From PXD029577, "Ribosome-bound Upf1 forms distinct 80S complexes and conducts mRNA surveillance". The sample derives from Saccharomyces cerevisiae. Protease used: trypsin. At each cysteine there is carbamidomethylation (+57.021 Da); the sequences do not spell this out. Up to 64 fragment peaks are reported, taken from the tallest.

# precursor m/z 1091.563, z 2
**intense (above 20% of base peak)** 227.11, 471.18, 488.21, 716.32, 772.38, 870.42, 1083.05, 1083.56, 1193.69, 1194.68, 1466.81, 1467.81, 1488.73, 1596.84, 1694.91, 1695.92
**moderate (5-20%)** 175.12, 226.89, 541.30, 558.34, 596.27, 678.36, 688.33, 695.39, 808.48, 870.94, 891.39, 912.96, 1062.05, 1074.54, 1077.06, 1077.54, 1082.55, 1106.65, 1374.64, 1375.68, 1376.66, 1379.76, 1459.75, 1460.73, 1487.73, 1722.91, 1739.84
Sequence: SREDVESSVSNLALHNLVGR
Estimated confidence: 0.90
Other candidates: nothing close
Calculated monoisotopic mass: 2181.1138 Da
Explained intensity: 63%
Cleavages seen: 9 of 19
Protein: ATP-dependent helicase NAM7 (NAM7, P30771)
Protein positions: 486-505
Observed mass: 2181.111 Da
Order not shown by the fragments: S1-D4, V5-E6, S8-V9, N11-A13, N16-G19
Peak annotations:
175.12 y1
227.11 b2-NH3
471.18 b4-NH3
488.21 b4
541.30 y5-NH3
558.34 y5
678.36 y6-NH3
688.33 a6
695.39 y6
716.32 b6
808.48 y7
1082.55 precursor-H2O++
1083.05 precursor-NH3++
1083.56 precursor-NH3++ iso1
1106.65 y10
1193.69 y11
1374.64 b13
1379.76 y13
1466.81 y14
1467.81 y14 iso1
1487.73 b14
1488.73 b14 iso1
1694.91 y16